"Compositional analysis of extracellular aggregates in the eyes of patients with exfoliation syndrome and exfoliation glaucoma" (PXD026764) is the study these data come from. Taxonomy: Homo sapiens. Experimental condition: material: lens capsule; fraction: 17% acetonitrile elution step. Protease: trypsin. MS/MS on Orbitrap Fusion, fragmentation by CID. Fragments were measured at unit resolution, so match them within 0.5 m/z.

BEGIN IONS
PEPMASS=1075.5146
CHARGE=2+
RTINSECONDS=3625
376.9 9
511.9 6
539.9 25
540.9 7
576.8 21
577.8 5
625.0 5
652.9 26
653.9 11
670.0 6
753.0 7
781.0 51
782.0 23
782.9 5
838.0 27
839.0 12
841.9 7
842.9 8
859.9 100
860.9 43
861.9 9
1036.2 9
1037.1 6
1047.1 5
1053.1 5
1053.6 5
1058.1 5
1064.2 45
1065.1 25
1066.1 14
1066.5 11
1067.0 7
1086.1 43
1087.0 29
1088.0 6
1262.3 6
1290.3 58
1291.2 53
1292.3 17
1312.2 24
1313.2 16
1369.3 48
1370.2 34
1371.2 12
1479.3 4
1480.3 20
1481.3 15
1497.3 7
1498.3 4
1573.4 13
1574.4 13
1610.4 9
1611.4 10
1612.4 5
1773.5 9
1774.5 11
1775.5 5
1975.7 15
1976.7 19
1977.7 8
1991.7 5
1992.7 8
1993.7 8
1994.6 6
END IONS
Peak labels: y5 (576.8) | y8 +PGQ(+0.98) (859.9) | y10 +PE (1086.1) | y12 +PE (1312.2) | y13 +G (1369.3) | y14 +Q (1497.3) | y15 +L (1610.4) | y16 +Y (1773.5) | b1 +(+229.16)-F (376.9) | b2 +Y (539.9) | b3 +L (652.9) | b4 +Q (781.0) | b5 +G (838.0) | b7 +PE (1064.2) | b9 +PE (1290.3) | b12 +PGQ(+0.98) (1573.4) | b16 (1975.7) | y8-H2O (841.9) | y8-NH3 (842.9) | y14-H2O (1479.3) | y14-NH3 (1480.3) | b7-NH3 (1047.1) | a2 (511.9) | a3 (625.0) | a4 (753.0) | a7 (1036.2) | a9 (1262.3) | b2 13C (540.9) | y5 13C (577.8) | b3 13C (653.9) | b4 13C (782.0) | b5 13C (839.0) | y8 13C (860.9) | b7 13C (1065.1) | y10 13C (1087.0) | b9 13C (1291.2) | y12 13C (1313.2) | y13 13C (1370.2) | y14-NH3 13C (1481.3) | y14 13C (1498.3) | b12 13C (1574.4) | y15 13C (1611.4) | y16 13C (1774.5) | b16 13C (1976.7)
Rank 1: (+229.16)-FYLQGPEPEPGQ(+0.98)GTEDR
Match confidence: good, 95%
Calculated monoisotopic mass: 2149.0167 Da; Source protein: Laminin subunit alpha-5 (LAMA5, O15230); Location: 2764-2780; Precursor neutral mass: 2149.015 Da; Order not shown by the fragments: P6-E7, P8-E9, P10-Q12, G13-D16